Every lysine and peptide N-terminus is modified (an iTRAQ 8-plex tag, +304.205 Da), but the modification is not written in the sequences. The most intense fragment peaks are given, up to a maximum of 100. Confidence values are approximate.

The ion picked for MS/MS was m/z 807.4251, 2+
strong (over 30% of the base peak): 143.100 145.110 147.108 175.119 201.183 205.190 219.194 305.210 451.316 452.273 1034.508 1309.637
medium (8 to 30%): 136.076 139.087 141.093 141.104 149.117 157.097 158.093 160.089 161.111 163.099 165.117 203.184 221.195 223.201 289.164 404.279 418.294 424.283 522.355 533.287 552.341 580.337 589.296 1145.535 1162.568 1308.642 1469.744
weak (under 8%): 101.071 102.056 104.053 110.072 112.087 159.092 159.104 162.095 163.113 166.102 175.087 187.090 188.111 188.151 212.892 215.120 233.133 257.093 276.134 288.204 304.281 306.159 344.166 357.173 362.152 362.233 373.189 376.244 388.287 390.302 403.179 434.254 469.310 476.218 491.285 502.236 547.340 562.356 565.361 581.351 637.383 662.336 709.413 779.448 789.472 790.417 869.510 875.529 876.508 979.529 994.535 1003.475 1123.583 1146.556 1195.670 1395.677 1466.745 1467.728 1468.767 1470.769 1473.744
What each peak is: y1 +R 175.119, y2 +M 306.159, y4 +LN 533.287, y8 1034.508, y9 +Q 1162.568, b2 +FQ 580.337, y1-NH3 158.093, y3-NH3 403.179, y9-NH3 1145.535, a1 424.283, a2 552.341, Imm-Q 101.071, Imm-E 102.056, Imm-M 104.053, Imm-R-NH3 112.087, tag ion 305.210
Top candidate: FQPFQELNMR
Match probability: 0.99
Molecular formula: C66[13C]7H112N19[15N]O19S
Precursor mass error: +1.1 ppm
Order not fixed by the main ion series: P3-E6, L7-N8

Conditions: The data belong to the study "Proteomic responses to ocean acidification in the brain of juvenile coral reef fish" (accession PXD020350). Sampled organism(s): Acanthochromis polyacanthus. Conditions of this sample: material: whole brain; time: juvenile, 5 weeks old; extract: protein, tryptic peptides, SCX fractionated; mixed channels: control and elevated CO2 (short-term, long-term, inter-generational) for sensitive and tolerant parental phenotypes. Digestion of the proteins employed trypsin. Source instrument: Q Exactive HF.